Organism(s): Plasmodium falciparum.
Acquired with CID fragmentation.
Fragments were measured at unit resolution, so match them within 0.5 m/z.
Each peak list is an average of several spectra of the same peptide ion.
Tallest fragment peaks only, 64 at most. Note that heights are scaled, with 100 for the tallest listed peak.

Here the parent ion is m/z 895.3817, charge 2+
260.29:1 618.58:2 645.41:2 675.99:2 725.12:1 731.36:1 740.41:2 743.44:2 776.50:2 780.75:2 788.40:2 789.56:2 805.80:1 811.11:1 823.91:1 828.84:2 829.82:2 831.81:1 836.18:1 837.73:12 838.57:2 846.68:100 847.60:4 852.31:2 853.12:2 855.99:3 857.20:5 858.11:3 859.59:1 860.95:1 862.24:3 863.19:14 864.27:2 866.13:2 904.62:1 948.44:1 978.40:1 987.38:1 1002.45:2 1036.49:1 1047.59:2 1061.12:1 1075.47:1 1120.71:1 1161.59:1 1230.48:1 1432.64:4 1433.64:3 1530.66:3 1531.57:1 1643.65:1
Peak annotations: y6 743.44 | y8 +KM 1002.45 | b7 788.40 | b13 1530.66 | y7-H3PO4 776.50 | y7-NH3 857.20 | y8-H3PO4 904.62 | y14-NH3 2+ 837.73 | b13-H3PO4 1432.64 | precursor-H3PO4 2+ 846.68 | y7-NH3 iso1 858.11 | b13-H3PO4 iso1 1433.64 | b13 iso1 1531.57
Peptide call: VIEDDTDKMNS(ph)SDIK [70%]; else VIEDDTDKMNSS(ph)DIK [30%]
The peaks do not settle the modification site.